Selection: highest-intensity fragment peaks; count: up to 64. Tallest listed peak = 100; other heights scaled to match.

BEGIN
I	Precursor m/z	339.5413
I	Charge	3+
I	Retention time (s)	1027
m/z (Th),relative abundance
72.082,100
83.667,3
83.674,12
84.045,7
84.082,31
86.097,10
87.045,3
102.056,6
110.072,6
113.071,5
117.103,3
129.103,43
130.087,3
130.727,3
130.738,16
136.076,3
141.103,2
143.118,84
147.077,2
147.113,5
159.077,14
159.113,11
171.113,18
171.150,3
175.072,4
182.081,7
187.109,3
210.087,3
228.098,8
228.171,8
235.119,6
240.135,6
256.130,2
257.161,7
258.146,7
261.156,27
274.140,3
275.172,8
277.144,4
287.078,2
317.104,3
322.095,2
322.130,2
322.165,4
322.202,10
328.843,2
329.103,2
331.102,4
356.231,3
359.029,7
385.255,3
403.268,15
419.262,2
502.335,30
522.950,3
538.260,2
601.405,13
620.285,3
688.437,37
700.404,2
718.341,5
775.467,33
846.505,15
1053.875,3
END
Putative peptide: AVASSVVKQK - 99%
Molecular formula: C44H81N13O14
Calculated monoisotopic mass: 1015.6026 Da
Share of listed intensity explained: 73%
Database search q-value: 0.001
Source protein: Histone deacetylase 7 (HDAC7, Q8WUI4)
Residues: 79-88
Stretches of unproven order: A1-V2
Identified fragments: 72.08 (imm. V) | 143.12 (a2) | 129.10 (y1-18) | 688.44 (y6) | 775.47 (y7) | 84.08 (imm. K-17) | 502.34 (y4) | 171.11 (b2) | 846.51 (y8) | 403.27 (y3) | 159.08 (internal AS) | 601.41 (y5) | 159.11 (internal SV-28) | 275.17 (y2) | 228.17 (internal VK) | 84.05 (imm. Q-17) | 258.15 (y2-17) | 257.16 (y2-18) | 147.11 (y1) | 175.07 (internal SS) | 130.09 (y1-17) | 274.14 (internal SSV) | 385.26 (y3-18) | 356.23 (internal VKQ) | 187.11 (internal SV) | 147.08 (internal SS-28) | 256.13 (internal SSV-18)

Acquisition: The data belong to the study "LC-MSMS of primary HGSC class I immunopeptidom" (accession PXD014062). Sample: Homo sapiens. Experimental condition: material: ovarian tumor tissue; clinical group: high-grade serous ovarian carcinoma; extract: MHC class I immunoprecipitated peptides (W6/32). No protease step here; the peptides were measured undigested. For these measurements the instrument was Q Exactive HF.